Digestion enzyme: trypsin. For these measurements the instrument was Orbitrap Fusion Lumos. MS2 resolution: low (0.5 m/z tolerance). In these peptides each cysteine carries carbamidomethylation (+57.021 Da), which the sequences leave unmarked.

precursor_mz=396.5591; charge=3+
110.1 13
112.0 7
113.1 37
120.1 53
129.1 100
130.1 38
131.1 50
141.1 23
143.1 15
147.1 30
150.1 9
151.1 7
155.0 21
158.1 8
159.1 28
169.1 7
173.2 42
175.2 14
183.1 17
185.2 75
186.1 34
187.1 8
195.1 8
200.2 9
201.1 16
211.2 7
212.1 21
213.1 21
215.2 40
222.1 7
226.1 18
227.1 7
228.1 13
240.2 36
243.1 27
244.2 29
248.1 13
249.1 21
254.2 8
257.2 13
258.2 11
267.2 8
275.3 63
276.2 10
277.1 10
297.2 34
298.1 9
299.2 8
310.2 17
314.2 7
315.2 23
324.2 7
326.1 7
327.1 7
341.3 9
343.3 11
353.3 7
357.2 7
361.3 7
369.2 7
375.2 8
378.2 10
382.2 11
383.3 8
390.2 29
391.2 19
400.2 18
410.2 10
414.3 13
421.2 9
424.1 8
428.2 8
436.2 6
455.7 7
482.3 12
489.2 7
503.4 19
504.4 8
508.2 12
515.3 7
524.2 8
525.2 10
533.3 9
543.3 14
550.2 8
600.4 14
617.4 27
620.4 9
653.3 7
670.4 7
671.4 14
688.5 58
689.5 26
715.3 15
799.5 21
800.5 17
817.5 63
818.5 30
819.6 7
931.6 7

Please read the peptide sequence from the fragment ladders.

The precursor ion at m/z 396.5591 carries charge 3+, so its neutral mass is 1186.655 Da.

y series, C-terminal end first, starting from the mass of water plus a proton (19.018):
y1 147.1: +128.1 = K/Q
y2 275.3: +128.2 = K/Q
y3 390.2: +114.9 = D
y4 503.4: +113.2 = L/I
y5 617.4: +114.0 = N
y6 688.5: +71.1 = A
y7 817.5: +129.0 = E
Delta mass, final y ion to intact peptide (MH+): 370.2 = an unassigned stretch

From these steps alone: (370.2 Da)EANLD(K/Q)(K/Q). I and L are not distinguished.

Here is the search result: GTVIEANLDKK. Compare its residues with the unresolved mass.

GTVI accounts for the 370.2 gap (calc. 370.222).
Calculated mass 1186.656 Da; observed 1186.655 Da.

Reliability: 0.99
Assignments: 129.1 [y(1)-18]; 817.5 [y(7)]; 275.3 [y(2)]; 688.5 [y(6)]; 131.1 [a(2)]; 240.2 [b(3)-18]; 147.1 [y(1)]; 818.5 [y(7) iso1]; 390.2 [y(3)]; 159.1 [b(2)]; 617.4 [y(5)]; 689.5 [y(6) iso1]; 141.1 [b(2)-18]; 503.4 [y(4)]; 671.4 [y(6)-17]; 257.2 [y(2)-18]; 482.3 [b(5)-18]; 343.3 [b(7)^2 or a(4)]; 504.4 [y(4) iso1]; 670.4 [y(6)-18]; 515.3 [y(9)^2]; 353.3 [b(4)-18]